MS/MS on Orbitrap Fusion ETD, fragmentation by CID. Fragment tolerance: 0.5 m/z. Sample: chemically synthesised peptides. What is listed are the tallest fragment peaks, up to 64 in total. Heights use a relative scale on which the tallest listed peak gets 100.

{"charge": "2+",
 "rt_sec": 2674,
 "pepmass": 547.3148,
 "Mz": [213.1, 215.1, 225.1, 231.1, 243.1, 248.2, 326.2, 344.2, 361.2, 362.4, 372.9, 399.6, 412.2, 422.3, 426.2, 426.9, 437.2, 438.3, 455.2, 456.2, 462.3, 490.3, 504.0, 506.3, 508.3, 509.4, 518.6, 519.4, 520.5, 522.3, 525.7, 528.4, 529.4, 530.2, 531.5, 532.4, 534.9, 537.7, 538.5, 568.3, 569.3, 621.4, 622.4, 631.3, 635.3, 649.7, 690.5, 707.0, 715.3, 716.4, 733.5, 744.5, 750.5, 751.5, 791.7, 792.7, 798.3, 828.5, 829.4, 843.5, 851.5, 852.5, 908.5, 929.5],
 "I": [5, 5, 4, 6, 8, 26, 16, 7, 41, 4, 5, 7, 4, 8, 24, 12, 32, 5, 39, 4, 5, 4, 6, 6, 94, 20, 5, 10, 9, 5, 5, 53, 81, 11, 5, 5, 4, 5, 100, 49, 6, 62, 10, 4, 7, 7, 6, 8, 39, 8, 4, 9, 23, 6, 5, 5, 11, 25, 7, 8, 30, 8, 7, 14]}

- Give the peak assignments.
  248.2 [y2] | 361.2 [y3] | 508.3 [y4] | 621.4 [y5] | 750.5 [y6] | 851.5 [y7] | 426.2 [y7²⁺] | 243.1 [b2] | 344.2 [b3] | 231.1 [y2-NH3] | 490.3 [y4-H2O] | 225.1 [b2-H2O] | 326.2 [b3-H2O] | 455.2 [b4-H2O] | 568.3 [b5-H2O] | 715.3 [b6-H2O] | 828.5 [b7-H2O] | 929.5 [b8-H2O] | 215.1 [a2] | 538.5 [precursor-H2O²⁺] | 362.4 [y3 iso1] | 456.2 [b4-H2O iso1] | 509.4 [y4 iso1] | 569.3 [b5-H2O iso1] | 622.4 [y5 iso1] | 716.4 [b6-H2O iso1] | 751.5 [y6 iso1] | 829.4 [b7-H2O iso1] | 852.5 [y7 iso1]

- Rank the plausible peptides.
  ELTELFITK, secure

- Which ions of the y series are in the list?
  y2, y3, y4, y5, y6 and y7.

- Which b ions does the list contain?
  b2 and b3.

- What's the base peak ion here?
  m/z 538.5 corresponds to precursor-H2O²⁺, i.e. the whole peptide after loss of water.